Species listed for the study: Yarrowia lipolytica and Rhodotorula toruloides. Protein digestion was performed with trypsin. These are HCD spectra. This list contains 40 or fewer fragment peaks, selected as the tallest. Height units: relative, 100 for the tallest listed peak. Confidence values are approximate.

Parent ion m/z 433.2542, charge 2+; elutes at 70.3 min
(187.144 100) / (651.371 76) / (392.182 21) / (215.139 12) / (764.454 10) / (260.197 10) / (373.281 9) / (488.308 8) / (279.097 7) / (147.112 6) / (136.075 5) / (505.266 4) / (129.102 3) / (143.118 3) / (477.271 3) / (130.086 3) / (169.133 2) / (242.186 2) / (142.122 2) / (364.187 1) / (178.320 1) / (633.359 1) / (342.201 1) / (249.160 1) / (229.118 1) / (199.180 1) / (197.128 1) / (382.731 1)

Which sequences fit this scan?
TLYDLLK - 99%

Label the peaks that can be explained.
129.102 (y1-H2O), 130.086 (y1-NH3), 136.075 (imm(Y)), 147.112 (y1), 187.144 (a2), 197.128 (b2-H2O), 215.139 (b2), 229.118 (internal DL), 242.186 (y2-H2O), 260.197 (y2), 279.097 (internal YD), 342.201 (internal DLL), 373.281 (y3), 382.731 (y6 2+), 392.182 (internal LYD), 488.308 (y4), 505.266 (internal LYDL), 633.359 (y5-H2O), 651.371 (y5), 764.454 (y6)

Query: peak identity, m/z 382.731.
m/z 382.731 corresponds to y6 2+, i.e. the last 6 residues (LYDLLK), charge 2+.